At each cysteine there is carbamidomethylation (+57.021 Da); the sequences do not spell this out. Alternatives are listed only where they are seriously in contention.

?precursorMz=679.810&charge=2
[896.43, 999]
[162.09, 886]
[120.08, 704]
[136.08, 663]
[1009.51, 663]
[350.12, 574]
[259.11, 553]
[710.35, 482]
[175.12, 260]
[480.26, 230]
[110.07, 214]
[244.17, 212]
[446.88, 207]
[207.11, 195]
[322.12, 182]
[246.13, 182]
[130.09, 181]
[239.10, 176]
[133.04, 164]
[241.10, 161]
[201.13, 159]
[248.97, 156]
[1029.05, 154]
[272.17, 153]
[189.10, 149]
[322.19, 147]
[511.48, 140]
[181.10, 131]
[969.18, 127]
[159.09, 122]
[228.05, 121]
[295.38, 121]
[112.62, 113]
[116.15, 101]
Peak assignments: {"y_1": 175.12, "y_2": 322.19, "y_4": 480.26, "y_6": 710.35, "y_7": 896.43, "y_8": 1009.51, "b_2": 350.12, "a_1": 162.09, "a_2": 322.12, "immonium F": 120.08, "immonium C(cam)": 133.04, "immonium W": 159.09}
Proposed peptide: [Acetyl]-FCIWTESAFR
Confidence: strong, 90%
PTMs: acetylation on the N-terminus
Explained intensity: 55%
Protein: Large ribosomal subunit protein uL4 (RPL4, P36578)
Residues: 249-258
Organism: Homo sapiens
Residues the ladder does not order: F1-C2, T5-E6, S7-A8

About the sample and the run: This sample is of Homo sapiens origin. Sample details: material: ejaculated spermatozoa. Cleaved with trypsin. The technique used to fragment the peptides was HCD.